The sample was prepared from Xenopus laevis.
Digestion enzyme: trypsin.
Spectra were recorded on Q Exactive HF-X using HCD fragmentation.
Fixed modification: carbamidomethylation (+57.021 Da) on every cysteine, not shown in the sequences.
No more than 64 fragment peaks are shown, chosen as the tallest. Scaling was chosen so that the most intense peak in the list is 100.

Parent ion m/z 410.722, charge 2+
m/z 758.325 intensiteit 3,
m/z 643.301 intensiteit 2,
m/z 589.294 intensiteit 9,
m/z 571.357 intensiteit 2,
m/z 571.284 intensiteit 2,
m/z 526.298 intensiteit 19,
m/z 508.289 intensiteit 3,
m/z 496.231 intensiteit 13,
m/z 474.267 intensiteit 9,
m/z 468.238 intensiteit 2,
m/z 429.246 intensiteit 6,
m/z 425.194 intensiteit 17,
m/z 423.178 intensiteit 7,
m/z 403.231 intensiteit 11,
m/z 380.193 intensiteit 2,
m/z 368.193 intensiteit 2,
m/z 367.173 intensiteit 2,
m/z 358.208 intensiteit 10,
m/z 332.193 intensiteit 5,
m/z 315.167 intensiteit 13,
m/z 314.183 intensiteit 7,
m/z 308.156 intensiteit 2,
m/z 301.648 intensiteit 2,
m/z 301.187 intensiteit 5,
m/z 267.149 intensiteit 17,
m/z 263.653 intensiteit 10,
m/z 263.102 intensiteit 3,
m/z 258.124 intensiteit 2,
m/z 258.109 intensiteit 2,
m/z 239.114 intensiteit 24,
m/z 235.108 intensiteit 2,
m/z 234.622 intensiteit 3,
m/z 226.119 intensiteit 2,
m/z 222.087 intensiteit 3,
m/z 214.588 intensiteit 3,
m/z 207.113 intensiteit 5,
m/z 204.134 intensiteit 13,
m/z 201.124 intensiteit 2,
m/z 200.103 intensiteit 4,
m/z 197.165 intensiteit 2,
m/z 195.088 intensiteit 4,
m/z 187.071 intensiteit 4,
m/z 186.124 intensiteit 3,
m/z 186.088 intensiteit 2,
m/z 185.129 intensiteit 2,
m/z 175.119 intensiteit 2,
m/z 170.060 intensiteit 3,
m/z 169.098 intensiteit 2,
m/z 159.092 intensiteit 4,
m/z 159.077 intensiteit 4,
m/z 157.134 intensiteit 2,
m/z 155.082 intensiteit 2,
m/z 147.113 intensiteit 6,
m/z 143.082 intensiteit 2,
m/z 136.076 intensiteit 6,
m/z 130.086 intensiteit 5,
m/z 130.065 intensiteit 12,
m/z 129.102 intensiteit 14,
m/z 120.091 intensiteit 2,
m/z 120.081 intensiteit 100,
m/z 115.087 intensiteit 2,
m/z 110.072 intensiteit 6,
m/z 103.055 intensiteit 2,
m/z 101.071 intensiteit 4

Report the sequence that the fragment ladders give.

In neutral form, the 2+ precursor at m/z 410.722 has a mass of 819.429 Da.

Stepping through the y ions from the C-terminus, beginning from water plus a proton (19.018):
y1 147.113: +128.095 = K
y2 204.134: +57.021 = G
y3 301.187: +97.053 = P
y4 358.208: +57.021 = G
y5 429.246: +71.038 = A
y6 526.298: +97.052 = P
From: last y ion; to: whole peptide (MH+); difference: 294.14 = a gap consistent with F + F

These steps get as far as {294.14}PAGPGK, leaving the gaps open.

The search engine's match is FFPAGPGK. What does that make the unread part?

294.14 = FF (calculated 294.137)
Whole peptide: calculated 819.428 Da, measured 819.429.

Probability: 0.99
Identified fragments: imm(F) (120.081) | y1-H2O (129.102) | y1-NH3 (130.086) | y1 (147.113) | int(GP) (155.082) | int(PA) (169.098) | y2-H2O (186.124) | y2 (204.134) | int(PAG) (226.119) | y6^2 (263.653) | a2 (267.149) | y3 (301.187) | y4 (358.208) | int(PAGPG) (380.193) | y5 (429.246) | y6 (526.298)